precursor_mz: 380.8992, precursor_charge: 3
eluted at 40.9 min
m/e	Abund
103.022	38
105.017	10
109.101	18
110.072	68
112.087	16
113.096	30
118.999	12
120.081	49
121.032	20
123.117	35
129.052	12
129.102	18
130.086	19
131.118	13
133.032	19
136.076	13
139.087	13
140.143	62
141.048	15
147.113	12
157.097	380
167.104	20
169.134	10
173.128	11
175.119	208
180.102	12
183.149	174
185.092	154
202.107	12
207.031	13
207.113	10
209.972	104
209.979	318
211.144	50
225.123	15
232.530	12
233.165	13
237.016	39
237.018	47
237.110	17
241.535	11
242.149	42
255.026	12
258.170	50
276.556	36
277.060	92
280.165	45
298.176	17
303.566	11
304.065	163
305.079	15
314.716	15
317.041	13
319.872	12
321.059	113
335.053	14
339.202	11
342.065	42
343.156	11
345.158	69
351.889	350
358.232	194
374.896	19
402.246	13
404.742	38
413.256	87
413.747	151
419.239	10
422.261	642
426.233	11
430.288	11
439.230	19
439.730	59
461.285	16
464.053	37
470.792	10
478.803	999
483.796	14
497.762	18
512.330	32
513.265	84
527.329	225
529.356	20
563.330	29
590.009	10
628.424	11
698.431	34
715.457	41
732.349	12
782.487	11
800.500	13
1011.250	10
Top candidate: SPLQSVVVRR
Confidence: 99%
PTMs: none
Chemical formula: C49H89N17O14
Calculated monoisotopic mass: 1139.6775 Da
Precursor mass error: -1.5 ppm
Matched intensity: 64%
Protein: Thyroid hormone receptor-associated protein 3 (THRAP3, Q9Y2W1)
Location: 253-262
Species: Homo sapiens
Observed mass: 1139.676 Da
Residues the ladder does not order: V8-R9
Peak assignments:
* 175.119 = y1
* 430.288 = y3
* 529.356 = y4
* 628.424 = y5
* 314.716 = y5 2+
* 715.457 = y6
* 358.232 = y6 2+
* 422.261 = y7 2+
* 478.803 = y8 2+
* 527.329 = y9 2+
* 351.889 = y9 3+
* 185.092 = b2
* 298.176 = b3
* 426.233 = b4
* 513.265 = b5
* 512.330 = y4-NH3
* 698.431 = y6-NH3
* 413.747 = y7-NH3 2+
* 280.165 = b3-H2O
* 157.097 = a2
* 374.896 = prec-H2O 3+
* 183.149 = int(PL-CO)
* 211.144 = int(PL)
* 242.149 = int(LQ)
* 339.202 = int(PLQ)
* 112.087 = imm(R-NH3)

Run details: Organism of origin: Homo sapiens. Recorded for this sample: strain: U2OS; material: cells; extract: SUMO-modified peptides enriched; method: Q Exactive HF, unfractionated; fraction: unfractionated. The digest was prepared with trypsin. Precursors were fragmented using HCD.